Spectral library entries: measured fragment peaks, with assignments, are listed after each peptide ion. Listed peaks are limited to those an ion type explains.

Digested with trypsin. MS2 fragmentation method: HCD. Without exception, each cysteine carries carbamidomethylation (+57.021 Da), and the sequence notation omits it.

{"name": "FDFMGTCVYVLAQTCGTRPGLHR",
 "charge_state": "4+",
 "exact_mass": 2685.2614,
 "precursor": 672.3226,
 "masses": [733.8829,677.3412,641.8229,783.4175,865.4478,864.9479,577.7935,263.1019,175.1184,410.1704,579.3334,958.3831,1220.5048,1121.4365,235.1069,667.8171,527.2714,633.3133,725.3746,235.1432,263.1381,447.2568,489.5930,576.9673,668.0687,914.4803,668.8293],
 "heights": [100,96,48,40,36,30,26,20,18,15,14,14,14,13,12,11,10,9,9,8,7,7,7,7,6,5,5],
 "annotation": ["y13^2","y12^2","y11^2","y14^2","y15^2 13C","y15^2","y10^2","b2","y1","b3","y5","b8","b10","b9","a2","parent-H2O^4","y9^2","y11-NH3^2","y13-NH3^2","int VY-CO","int VY","y8^2","y13^3","y15^3","parent-NH3^4","y16^2","y12-NH3^2"]}
Est. probability: 99%

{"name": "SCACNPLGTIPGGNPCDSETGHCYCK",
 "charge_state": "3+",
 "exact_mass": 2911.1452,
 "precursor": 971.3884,
 "masses": [919.8440,1160.9900,248.0690,1160.4884,1838.6833,319.1059,326.1447,1514.5442,1513.5419,976.8878,1055.4174,593.1778,965.7162,757.7769,369.2118,630.2354,1074.4657,183.1484,757.2767,925.3628,307.1418,976.3871,212.1022,1141.4351,155.0808,275.0797,211.1431,479.1358,232.0740,824.3133,911.3352,268.1644],
 "heights": [100,48,32,27,26,26,21,21,20,19,18,17,15,14,14,14,14,13,13,13,12,12,11,11,10,10,10,9,9,8,8,8],
 "annotation": ["y16^2","y21^2 13C","b2","y21^2","y16","b3","int PGGN","y12 13C","y12","y17^2 13C","y19^2","b5","parent-NH3^3","y12^2 13C","int PLGT","y4","b10","int PL-CO","y12^2","y7","y2","y17^2","int NP","y9","int PG","int CN","int PL","b4","int CA","y6","y16-NH3^2","int PLG"]}
Est. probability: 99%